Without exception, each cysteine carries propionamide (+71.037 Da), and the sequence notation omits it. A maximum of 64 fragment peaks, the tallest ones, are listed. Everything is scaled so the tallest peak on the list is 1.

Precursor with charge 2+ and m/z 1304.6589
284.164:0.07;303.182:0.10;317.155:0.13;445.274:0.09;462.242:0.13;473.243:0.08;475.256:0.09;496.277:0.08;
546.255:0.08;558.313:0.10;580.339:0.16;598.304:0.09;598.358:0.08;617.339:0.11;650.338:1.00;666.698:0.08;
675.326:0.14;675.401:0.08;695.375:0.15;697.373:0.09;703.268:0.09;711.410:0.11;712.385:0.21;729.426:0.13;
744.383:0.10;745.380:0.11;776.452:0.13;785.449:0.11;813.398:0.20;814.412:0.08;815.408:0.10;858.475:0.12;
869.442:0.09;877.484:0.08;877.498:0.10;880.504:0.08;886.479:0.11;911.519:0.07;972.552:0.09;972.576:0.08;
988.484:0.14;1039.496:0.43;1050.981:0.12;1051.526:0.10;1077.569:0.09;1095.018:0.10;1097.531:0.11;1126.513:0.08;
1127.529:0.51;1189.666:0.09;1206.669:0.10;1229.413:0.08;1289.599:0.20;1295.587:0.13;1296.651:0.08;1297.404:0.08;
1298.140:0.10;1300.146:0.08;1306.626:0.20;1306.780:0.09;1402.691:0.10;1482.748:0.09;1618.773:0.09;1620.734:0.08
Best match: STLINSLFLTDLYSPEYPGPSHR via the M+1 peak
Certainty: tentative, 60%
Also possible: STLIN(deam)SLFLTDLYSPEYPGPSHR (doubtful, 10%); other (doubtful, 30%)
The extra dalton could be deamidation or an isotope peak.
Neutral mass: 2607.303 Da (M+1 peak)
Ion assignments (top candidate): b3-H2O+ at 284.16; y6+ at 650.34; b7-H2O+ at 711.41; b7-NH3+ at 712.39; b7+ at 729.43; y7+ at 813.40; b8-H2O+ at 858.48; b9-NH3+ at 972.55; y9+ at 1039.50; y10+ at 1126.51; y11+ at 1289.60; y12+ at 1402.69; y14+ at 1618.77

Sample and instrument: Sample origin: Homo sapiens. Enzyme: trypsin. The data come from timsTOF Pro.